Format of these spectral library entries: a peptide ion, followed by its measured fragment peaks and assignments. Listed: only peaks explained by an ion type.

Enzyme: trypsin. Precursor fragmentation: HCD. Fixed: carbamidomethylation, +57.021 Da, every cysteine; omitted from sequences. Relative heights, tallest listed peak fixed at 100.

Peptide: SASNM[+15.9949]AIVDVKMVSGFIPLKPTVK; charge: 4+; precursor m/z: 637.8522
mz[159.076]=50 "b2+"
mz[181.097]=7 "int(PT-H2O)"
mz[183.149]=15 "int(IP-CO)"
mz[191.085]=5 "int(M[+15.9949]A-CO)"
mz[199.107]=5 "int(PT)"
mz[202.082]=11 "int(SN)"
mz[211.144]=9 "int(IP)"
mz[219.079]=5 "int(M[+15.9949]A)"
mz[228.170]=8 "y2-H2O+"
mz[246.108]=10 "b3+"
mz[246.181]=7 "y2+"
mz[262.086]=10 "int(NM[+15.9949])"
mz[292.129]=7 "int(SGF)"
mz[332.163]=5 "int(M[+15.9949]AI)"
mz[333.121]=6 "int(NM[+15.9949]A)"
mz[339.238]=16 "int(PLK)"
mz[349.117]=12 "int(SNM[+15.9949])"
mz[391.760]=39 "y7++"
mz[420.153]=8 "int(ASNM[+15.9949])"
mz[426.269]=11 "y4-H2O+"
mz[444.281]=55 "y4+"
mz[507.186]=6 "b5+"
mz[548.668]=9 "y15+++"
mz[549.001]=12 "y15+++ isotope"
mz[561.200]=6 "b6-NH3+"
mz[572.375]=15 "y5+"
mz[598.334]=22 "y22++++"
mz[598.586]=51 "y22++++ isotope"
mz[598.833]=28 "y22++++ 2nd isotope"
mz[616.094]=7 "y23++++"
mz[616.345]=7 "y23++++ isotope"
mz[620.033]=9 "y17+++"
mz[633.349]=32 "precursor-H2O++++"
mz[633.599]=49 "precursor-NH3++++"
mz[633.850]=46 "precursor-NH3++++ isotope"
mz[643.392]=8 "y12++"
mz[657.729]=7 "y18+++"
mz[681.407]=10 "y19+++"
mz[681.742]=15 "y19+++ isotope"
mz[685.462]=7 "y6+"
mz[691.309]=5 "b7+"
mz[708.918]=11 "y13++"
mz[730.418]=8 "y20+++"
mz[768.435]=12 "y21+++"
mz[782.512]=100 "y7+"
mz[797.441]=45 "y22+++"
mz[895.590]=5 "y8+"
mz[929.547]=7 "y17++"
mz[930.050]=8 "y17++ isotope"
mz[1186.718]=9 "y11+"
Reliability: 99%